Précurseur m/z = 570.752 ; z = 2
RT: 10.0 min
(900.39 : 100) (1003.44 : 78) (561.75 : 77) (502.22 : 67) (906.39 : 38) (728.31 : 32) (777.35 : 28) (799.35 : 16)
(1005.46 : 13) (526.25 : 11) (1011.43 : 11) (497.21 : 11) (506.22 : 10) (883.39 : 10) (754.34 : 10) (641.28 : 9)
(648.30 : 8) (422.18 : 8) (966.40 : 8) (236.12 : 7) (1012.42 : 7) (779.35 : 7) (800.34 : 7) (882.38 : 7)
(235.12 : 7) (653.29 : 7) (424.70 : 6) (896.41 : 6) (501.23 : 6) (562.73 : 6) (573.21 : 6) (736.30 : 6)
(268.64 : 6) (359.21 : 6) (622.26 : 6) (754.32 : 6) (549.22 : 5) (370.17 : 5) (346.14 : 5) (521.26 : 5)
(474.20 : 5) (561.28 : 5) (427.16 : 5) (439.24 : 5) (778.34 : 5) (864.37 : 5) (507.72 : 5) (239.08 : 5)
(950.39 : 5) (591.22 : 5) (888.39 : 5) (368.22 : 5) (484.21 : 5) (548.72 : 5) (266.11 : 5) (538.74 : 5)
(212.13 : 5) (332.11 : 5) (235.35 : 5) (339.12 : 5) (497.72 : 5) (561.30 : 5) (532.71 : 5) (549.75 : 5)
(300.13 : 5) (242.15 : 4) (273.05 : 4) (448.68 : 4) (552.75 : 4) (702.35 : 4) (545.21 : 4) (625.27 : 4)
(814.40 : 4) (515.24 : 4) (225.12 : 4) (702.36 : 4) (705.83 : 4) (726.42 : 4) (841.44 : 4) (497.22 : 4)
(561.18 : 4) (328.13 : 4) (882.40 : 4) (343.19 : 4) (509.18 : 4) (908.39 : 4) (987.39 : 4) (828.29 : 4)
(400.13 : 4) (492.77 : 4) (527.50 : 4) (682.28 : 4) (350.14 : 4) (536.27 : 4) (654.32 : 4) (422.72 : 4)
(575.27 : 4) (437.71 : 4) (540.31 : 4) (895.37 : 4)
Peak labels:
y4 501.23
y5 648.30
y6 777.35
y7 906.39
y8 1003.44
y8++ 502.22
b2 235.12
b6 754.32
b8 966.40
y3-NH3 370.17
y4-NH3 484.21
y7-H2O 888.39
b3-H2O 346.14
b5-H2O 622.26
b6-H2O 736.30
parent-H2O++ 561.75
internal-FNPD 474.20
Proposed sequence: HPEEFNPDR (99%)
Modified residues: none
Formula: C49H69N15O17
Theoretical neutral mass: 1139.4996 Da
Explained intensity: 38%
Backbone bonds with an ion: 7 of 8
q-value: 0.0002
Source protein: Cytochrome P450 2S1 (CYP2S1, Q96SQ9)
Residues: 408-416
Residues whose order the peaks leave open: P7-D8

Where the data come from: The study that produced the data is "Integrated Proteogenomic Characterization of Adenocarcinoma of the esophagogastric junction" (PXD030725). The analysed material came from Homo sapiens. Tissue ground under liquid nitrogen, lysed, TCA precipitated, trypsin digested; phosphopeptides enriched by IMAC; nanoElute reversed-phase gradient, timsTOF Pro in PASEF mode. Proteolysis was carried out with trypsin.